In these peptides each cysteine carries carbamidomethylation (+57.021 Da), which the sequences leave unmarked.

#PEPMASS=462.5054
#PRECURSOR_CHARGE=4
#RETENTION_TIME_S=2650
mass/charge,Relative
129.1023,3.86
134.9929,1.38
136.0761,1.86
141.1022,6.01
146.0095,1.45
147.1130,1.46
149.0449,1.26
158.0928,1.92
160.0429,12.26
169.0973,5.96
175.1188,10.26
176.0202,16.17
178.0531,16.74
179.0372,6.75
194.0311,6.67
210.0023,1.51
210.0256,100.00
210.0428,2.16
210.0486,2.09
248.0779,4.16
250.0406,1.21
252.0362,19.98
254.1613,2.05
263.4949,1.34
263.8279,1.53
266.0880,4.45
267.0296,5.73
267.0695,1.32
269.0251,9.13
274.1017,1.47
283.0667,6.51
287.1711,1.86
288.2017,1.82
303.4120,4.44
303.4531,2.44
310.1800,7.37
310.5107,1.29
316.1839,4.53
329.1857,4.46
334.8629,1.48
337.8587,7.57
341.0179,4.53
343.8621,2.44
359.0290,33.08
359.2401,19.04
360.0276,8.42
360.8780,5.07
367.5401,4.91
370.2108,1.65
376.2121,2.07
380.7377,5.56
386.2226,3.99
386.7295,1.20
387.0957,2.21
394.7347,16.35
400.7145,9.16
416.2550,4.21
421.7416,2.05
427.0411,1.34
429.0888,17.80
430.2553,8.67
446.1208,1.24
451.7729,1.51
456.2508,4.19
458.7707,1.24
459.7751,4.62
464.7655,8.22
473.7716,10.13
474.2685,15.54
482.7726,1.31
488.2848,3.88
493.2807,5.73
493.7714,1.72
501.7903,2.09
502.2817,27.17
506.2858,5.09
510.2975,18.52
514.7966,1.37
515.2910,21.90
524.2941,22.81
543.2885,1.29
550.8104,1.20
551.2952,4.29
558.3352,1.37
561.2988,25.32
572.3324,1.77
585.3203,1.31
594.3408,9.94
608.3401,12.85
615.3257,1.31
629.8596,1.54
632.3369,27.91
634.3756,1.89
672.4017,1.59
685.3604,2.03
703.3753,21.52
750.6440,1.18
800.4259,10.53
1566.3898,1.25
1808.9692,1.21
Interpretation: RRPQLHASTPAASDALR
Est. probability: 99%
Cleavages seen: 11 of 16
Neutral mass: 1845.992 Da
Order not fixed by the main ion series: R1-H6
Ions assigned: y1-NH3 158.0928, y1 175.1188, b6+++ 263.4949, internal-ASD 274.1017, b7+++ 287.1711, y2 288.2017, b8+++ 316.1839, y3 359.2401, b6-NH3++ 386.2226, b6++ 394.7347, y8++ 400.7145, b7-NH3++ 421.7416, b7++ 430.2553, y4-H2O 456.2508, b8-H2O++ 464.7655, b8++ 473.7716, y4 474.2685, b9-H2O++ 515.2910, b9++ 524.2941, y5-H2O 543.2885, y5 561.2988, b11++ 608.3401, y6 632.3369, b5-NH3 634.3756, y7-H2O 685.3604, y7 703.3753, y8 800.4259

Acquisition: Organism(s): Drosophila virilis. The sample: treatment: FLAG pull-down of MSL2vir-FLAG; extract: anti-FLAG affinity purification, on-bead tryptic digest. Proteolytic enzyme: trypsin. For these measurements the instrument was Q Exactive HF and fragmentation was done by HCD.